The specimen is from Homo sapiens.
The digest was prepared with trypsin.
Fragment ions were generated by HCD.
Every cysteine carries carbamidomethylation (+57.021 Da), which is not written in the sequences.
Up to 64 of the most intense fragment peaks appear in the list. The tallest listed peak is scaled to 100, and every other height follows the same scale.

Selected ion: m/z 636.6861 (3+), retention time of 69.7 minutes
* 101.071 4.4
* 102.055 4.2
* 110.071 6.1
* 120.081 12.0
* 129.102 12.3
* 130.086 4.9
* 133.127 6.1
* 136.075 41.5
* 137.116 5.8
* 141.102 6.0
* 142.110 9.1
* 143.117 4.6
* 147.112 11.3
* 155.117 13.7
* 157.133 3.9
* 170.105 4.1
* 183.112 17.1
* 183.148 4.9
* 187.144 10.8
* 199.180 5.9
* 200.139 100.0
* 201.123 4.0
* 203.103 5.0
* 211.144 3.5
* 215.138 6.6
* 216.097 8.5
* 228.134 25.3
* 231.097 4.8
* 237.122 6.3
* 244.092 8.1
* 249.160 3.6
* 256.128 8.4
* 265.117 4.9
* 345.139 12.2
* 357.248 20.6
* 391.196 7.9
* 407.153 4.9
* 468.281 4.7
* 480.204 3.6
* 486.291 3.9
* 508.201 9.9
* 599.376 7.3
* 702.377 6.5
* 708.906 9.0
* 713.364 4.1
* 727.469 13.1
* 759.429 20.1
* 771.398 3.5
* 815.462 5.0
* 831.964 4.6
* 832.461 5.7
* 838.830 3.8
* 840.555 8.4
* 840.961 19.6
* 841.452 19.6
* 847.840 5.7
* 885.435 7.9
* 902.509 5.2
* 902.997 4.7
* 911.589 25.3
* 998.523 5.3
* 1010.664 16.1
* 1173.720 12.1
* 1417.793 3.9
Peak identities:
- 147.112: y1 +K
- 357.248: y3 +PI
- 486.291: y4 +E
- 599.376: y5 +L
- 727.469: y6 +K
- 840.555: y7 +I
- 911.589: y8 +A
- 1010.664: y9 +V
- 1173.720: y10 +Y
- 708.906: y12++ +NE
- 759.429: y13++ +T
- 840.961: y14++ +Y
- 228.134: b2 +NL
- 391.196: b3 +Y
- 129.102: y1-H2O
- 130.086: y1-NH3
- 468.281: y4-H2O
- 200.139: a2
- 183.148: int(PI-CO)
- 211.144: int(PI)
- 216.097: int(TN)
- 237.122: int(YT-CO)
- 244.092: int(NE)
- 265.117: int(YT)
- 345.139: int(TNE)
- 407.153: int(NEY)
- 508.201: int(YTNE)
- 102.055: E immonium
- 136.075: Y immonium
Putative peptide: NLYTNEYVAIKLEPIK
P(correct): 0.99
Mods: none | Formula: C89H142N20O26 | Intensity explained: 65% | Cleavages seen: 12 of 15 | Observed mass: 1907.036 Da